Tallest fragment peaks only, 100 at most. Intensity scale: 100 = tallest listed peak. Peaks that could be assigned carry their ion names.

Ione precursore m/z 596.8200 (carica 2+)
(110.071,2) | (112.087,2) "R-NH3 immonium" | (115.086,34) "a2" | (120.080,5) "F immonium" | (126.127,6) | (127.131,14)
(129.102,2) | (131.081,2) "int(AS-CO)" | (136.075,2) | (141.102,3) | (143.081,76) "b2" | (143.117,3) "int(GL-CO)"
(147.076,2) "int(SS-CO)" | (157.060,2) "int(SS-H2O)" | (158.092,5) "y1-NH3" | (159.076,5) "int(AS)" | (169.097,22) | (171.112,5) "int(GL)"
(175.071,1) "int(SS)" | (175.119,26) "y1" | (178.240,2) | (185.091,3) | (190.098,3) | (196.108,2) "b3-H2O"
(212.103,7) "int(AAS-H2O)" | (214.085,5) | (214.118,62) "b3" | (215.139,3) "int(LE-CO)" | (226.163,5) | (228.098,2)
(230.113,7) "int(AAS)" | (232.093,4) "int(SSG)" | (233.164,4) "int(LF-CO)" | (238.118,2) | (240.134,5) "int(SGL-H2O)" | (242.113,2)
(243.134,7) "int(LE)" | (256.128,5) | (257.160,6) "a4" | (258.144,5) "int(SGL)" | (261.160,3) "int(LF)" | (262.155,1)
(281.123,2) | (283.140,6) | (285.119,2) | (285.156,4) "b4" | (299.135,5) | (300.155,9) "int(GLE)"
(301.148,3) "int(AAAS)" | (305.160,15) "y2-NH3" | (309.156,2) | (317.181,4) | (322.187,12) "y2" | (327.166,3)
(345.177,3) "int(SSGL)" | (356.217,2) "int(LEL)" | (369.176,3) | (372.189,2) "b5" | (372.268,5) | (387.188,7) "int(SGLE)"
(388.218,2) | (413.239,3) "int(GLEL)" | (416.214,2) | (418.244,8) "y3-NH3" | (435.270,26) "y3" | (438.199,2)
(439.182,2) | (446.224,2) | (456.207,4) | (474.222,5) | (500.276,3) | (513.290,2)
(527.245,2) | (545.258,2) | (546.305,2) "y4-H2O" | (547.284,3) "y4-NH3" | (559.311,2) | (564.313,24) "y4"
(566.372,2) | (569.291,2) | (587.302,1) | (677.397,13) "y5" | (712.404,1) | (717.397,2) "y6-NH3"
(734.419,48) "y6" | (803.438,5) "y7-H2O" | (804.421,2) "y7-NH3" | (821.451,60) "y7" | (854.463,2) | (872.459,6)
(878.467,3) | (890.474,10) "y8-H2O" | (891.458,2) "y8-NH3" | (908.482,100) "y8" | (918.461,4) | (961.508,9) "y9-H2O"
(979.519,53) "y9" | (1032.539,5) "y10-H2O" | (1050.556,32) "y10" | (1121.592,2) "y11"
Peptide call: AAAASSGLELFR
Chance of being right: 0.99
Other contenders: none found
Modified residues: none
Molecular formula: C52H85N15O17
Monoisotopic mass: 1191.6248 Da
Precursor error: +0.6 ppm
Explained intensity: 82%
Taxon: Actinosynnema pretiosum
Precursor neutral mass: 1191.625 Da

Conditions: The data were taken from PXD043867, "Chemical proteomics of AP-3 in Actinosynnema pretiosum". The sample is from Actinosynnema pretiosum. Experimental condition: strain: ATCC 31280; material: mycelium cell lysate; genotype: wild type; extract: photoaffinity probe pull-down, streptavidin enrichment; tmt mix: dead-YNE control probe (126) and QG-YNE AP-3 probe (127). Digested with trypsin. The spectra come from Orbitrap Fusion Lumos, and fragmentation was by HCD.